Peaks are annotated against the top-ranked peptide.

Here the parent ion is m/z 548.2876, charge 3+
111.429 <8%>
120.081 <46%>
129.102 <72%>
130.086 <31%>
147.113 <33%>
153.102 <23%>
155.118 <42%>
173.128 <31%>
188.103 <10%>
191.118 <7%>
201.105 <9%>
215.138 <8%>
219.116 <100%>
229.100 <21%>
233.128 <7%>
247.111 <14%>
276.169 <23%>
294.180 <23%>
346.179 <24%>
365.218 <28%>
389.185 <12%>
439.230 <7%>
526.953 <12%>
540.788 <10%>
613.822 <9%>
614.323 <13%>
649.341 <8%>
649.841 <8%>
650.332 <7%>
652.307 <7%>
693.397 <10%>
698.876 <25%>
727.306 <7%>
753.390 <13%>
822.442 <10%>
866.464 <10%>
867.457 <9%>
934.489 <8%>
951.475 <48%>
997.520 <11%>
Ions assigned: y1 at 147.11 | y2 at 294.18 | y3 at 365.22 | y6 at 693.40 | y7 at 822.44 | y8 at 951.48 | y10++ at 613.82 | y11++ at 649.34 | y12++ at 698.88 | b2 at 247.11 | b3 at 346.18 | y1-H2O at 129.10 | y1-NH3 at 130.09 | y2-H2O at 276.17 | b2-H2O at 229.10 | a2 at 219.12 | precursor-CH4SO+++ at 526.95 | internal TI at 215.14 | immonium F at 120.08 | y10++ iso1 at 614.32 | y11++ iso1 at 649.84
Proposed peptides:
- M[+15.9949]VVAFKEENTIAFK, confident
Mods: oxidation on M1
From protein: Mucolipin-3 (MCOLN3, Q8TDD5)
Residues: 86-99

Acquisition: The sample was taken from Homo sapiens. Fragmentation used: HCD.